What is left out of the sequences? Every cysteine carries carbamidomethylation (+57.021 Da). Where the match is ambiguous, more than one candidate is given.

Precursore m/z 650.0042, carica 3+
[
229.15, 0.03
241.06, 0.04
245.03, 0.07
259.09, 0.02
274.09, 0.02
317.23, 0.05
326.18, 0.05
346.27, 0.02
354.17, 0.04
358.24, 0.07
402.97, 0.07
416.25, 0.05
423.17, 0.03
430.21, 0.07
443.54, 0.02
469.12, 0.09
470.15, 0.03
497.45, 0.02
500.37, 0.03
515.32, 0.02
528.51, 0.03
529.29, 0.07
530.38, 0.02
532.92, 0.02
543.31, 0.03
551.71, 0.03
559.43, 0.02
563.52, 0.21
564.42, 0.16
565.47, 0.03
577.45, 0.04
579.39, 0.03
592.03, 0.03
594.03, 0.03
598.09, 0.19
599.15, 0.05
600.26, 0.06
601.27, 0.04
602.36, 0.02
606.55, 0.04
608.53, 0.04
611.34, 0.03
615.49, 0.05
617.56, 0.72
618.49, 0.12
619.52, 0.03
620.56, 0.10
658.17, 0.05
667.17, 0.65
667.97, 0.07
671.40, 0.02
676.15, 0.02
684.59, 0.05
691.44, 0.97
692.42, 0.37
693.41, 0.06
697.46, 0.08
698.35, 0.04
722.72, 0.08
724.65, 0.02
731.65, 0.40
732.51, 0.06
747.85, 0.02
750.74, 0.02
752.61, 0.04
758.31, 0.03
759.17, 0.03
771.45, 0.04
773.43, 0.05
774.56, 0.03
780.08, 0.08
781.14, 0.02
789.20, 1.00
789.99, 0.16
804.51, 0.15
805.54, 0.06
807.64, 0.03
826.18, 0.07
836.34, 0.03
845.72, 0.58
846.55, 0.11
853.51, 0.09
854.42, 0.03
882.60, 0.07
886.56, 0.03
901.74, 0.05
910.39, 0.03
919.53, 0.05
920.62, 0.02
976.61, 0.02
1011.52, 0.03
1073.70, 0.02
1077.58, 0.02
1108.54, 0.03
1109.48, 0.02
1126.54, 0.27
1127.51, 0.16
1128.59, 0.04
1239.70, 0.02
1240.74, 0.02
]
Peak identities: 317.23 is y3, 416.25 is y4, 563.52 is y5, 691.44 is y7, 804.51 is y8, 919.53 is y9, 976.61 is y10, 1077.58 is y11, 617.56 is y12^2, 667.17 is y13^2, 731.65 is y14^2, 789.20 is y15^2, 845.72 is y16^2, 259.09 is b2, 469.12 is b4-H2O, 598.09 is b5-H2O, 697.46 is b6-H2O, 853.51 is b7-H2O, 1126.54 is b10-H2O, 620.56 is b11-H2O^2, 470.15 is b4-H2O+i, 599.15 is b5-H2O+i, 692.42 is y7+i, 698.35 is b6-H2O+i, 805.54 is y8+i, 920.62 is y9+i, 1127.51 is b10-H2O+i
Possible peptides:
1. EEIDEVRTGDIGAFVGLK - firm, 99%
Formula: C85H138N22O30
Calculated mass: 1946.9949 Da
Matched intensity: 67%
Cleavages seen: 13 of 17
Protein: Elongation factor G (fusA, Q601W8)
Protein's organism: Mesomycoplasma hyopneumoniae
Stretches of unproven order: G12-A13, G16-K18

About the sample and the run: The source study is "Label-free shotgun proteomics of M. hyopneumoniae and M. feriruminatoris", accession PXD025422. The study covers Mesomycoplasma hyopneumoniae 232 and Mycoplasma feriruminatoris. Sample details: strain: 232; material: cells; medium: Hayflick medium without glucose with 0.5% sodium pyruvate; time: 48 h growth. The protease here was trypsin. The measurements used LTQ Orbitrap Velos as the mass spectrometer and CID for fragmentation. Low-resolution MS/MS; allow 0.5 m/z on fragment masses.